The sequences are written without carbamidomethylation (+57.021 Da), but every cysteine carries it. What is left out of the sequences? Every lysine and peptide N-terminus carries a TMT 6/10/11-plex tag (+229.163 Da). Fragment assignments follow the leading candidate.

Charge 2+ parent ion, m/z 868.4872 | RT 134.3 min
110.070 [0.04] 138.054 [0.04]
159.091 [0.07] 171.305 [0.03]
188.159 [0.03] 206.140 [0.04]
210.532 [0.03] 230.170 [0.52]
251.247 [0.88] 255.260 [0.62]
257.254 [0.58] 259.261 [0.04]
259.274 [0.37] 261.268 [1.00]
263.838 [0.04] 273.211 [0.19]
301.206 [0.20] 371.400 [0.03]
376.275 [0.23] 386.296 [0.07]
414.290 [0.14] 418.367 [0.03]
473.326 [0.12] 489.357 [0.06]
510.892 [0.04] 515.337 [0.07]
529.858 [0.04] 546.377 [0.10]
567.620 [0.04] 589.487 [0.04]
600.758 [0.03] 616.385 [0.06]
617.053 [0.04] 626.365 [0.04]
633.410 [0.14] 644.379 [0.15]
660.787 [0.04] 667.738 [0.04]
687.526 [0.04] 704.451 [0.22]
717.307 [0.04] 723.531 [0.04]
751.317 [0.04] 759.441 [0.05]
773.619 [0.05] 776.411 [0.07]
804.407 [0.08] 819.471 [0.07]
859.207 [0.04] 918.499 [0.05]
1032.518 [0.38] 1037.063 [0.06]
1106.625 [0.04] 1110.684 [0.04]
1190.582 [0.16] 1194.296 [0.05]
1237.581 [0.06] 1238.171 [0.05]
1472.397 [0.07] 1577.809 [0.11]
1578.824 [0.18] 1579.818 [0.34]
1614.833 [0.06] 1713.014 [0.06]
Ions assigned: y1 376.275; y2 489.357; y3 546.377; y4 633.410; y5 704.451; y6 819.471; b1 301.206; b2 414.290; b3 515.337; b4 644.379; b5 804.407; b7 1032.518; b9 1190.582; y4-NH3 616.385; b4-H2O 626.365; a1 273.211; a2 386.296; a5 776.411; cleaved tag 230.170
Candidate sequences:
1. ALTECLDASGLK 0.99
PTMs: only the fixed ones
Calculated monoisotopic mass: 1734.9592 Da
Backbone bonds with an ion: 11 of 11
Species: Mytilus galloprovincialis
Measured neutral mass: 1734.960 Da
Order not fixed by the main ion series: none

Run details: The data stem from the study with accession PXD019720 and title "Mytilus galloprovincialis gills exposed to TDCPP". Sampled organism(s): Mytilus galloprovincialis. The peptides come from proteins digested with trypsin. Note that the instrument was LTQ Orbitrap Elite.